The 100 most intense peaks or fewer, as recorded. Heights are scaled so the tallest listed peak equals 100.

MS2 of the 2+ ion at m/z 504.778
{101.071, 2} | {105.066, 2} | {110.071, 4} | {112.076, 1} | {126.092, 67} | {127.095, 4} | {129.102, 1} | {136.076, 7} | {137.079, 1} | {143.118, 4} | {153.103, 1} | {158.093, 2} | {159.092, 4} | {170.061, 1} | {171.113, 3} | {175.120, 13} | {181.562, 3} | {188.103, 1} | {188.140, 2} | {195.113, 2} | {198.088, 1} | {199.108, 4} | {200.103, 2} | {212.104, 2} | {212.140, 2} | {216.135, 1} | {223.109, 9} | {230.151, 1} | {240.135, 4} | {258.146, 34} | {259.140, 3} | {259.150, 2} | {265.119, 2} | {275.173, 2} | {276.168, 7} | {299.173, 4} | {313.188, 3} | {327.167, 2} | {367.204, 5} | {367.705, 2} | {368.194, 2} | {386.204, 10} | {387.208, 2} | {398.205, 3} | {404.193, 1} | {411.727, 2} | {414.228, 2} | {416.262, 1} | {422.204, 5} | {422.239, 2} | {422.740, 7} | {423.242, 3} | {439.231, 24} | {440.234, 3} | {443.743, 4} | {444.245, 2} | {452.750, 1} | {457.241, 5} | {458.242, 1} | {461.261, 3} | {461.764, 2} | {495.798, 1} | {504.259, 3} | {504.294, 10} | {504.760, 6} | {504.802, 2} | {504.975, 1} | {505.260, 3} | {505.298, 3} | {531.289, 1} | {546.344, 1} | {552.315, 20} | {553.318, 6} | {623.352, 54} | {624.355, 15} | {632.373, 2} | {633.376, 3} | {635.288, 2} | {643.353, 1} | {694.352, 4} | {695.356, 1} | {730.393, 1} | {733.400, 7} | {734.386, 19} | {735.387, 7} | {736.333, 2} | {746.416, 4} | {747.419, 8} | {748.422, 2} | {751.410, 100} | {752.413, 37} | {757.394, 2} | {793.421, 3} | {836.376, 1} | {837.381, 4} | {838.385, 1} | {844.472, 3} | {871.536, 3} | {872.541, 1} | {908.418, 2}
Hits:
1. SK(ac)QAIYTR (prob. 99%)
Modified residues: acetylation on K2
Formula: C44H73N13O14
Monoisotopic mass: 1007.5400 Da
Explained intensity: 73%
Backbone bonds with an ion: 7 of 7
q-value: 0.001
Neutral mass: 1007.541 Da
Stretches of unproven order: none
Explained peaks:
175.120 → y1
276.168 → y2
439.231 → y3
552.315 → y4
623.352 → y5
751.410 → y6
461.261 → y7^2
258.146 → b2
386.204 → b3
457.241 → b4
158.093 → y1-NH3
259.140 → y2-NH3
422.204 → y3-NH3
734.386 → y6-NH3
452.750 → y7-NH3^2
240.135 → b2-H2O
368.194 → b3-H2O
230.151 → a2
200.103 → internal QA
265.119 → internal YT
299.173 → internal K(ac)Q
313.188 → internal QAI
101.071 → imm. Q
126.092 → imm. K(ac)-NH3
136.076 → imm. Y
143.118 → imm. K(ac)
127.095 → imm. K(ac)-NH3 M+1
137.079 → imm. Y M+1
259.150 → b2 M+1
387.208 → b3 M+1
440.234 → y3 M+1
458.242 → b4 M+1
461.764 → y7^2 M+1
553.318 → y4 M+1
624.355 → y5 M+1
735.387 → y6-NH3 M+1
752.413 → y6 M+1

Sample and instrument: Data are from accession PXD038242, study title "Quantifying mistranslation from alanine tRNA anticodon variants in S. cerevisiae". The sample originates from Saccharomyces cerevisiae. The sample: material: cells; medium: medium lacking leucine and uracil. For digestion, trypsin was used. These are HCD spectra acquired on Orbitrap Eclipse.